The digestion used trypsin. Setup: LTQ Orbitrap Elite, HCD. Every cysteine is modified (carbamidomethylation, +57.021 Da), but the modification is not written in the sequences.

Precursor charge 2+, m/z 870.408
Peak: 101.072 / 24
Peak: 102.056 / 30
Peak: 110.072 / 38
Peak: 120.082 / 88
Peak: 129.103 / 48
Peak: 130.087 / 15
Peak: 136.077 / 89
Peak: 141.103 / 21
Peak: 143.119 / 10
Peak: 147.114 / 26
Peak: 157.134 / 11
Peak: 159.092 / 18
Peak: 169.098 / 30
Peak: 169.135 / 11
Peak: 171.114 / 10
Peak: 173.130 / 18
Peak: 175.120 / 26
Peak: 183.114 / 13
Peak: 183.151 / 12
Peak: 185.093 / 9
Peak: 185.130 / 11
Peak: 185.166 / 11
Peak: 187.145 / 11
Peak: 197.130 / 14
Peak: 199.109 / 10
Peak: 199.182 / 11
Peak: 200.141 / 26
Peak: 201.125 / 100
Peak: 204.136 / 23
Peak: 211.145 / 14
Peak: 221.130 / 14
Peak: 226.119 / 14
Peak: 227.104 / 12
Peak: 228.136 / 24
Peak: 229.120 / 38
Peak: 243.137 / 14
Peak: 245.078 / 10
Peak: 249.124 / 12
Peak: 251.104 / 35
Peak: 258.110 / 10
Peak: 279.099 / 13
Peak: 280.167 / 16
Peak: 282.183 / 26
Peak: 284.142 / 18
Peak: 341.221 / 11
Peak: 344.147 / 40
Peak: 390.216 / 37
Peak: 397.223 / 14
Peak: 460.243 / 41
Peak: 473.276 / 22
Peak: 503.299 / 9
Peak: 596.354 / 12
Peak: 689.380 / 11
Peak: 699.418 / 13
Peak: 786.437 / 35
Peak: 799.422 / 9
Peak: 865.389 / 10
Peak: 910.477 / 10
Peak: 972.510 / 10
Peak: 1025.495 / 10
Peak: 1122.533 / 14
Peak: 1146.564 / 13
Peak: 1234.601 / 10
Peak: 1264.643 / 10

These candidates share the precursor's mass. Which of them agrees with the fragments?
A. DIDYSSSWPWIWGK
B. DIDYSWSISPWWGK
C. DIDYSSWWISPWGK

A

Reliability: 99%
Explained peaks: 201.125 a2 | 136.077 imm(Y) | 129.103 y1-18 | 344.147 b3 | 229.120 b2 | 390.216 y3 | 786.437 y6 | 147.114 y1 | 204.136 y2 | 159.092 imm(W) | 130.087 y1-17 | 397.223 int. PWI | 689.380 y5 | 972.510 y7 | 503.299 y4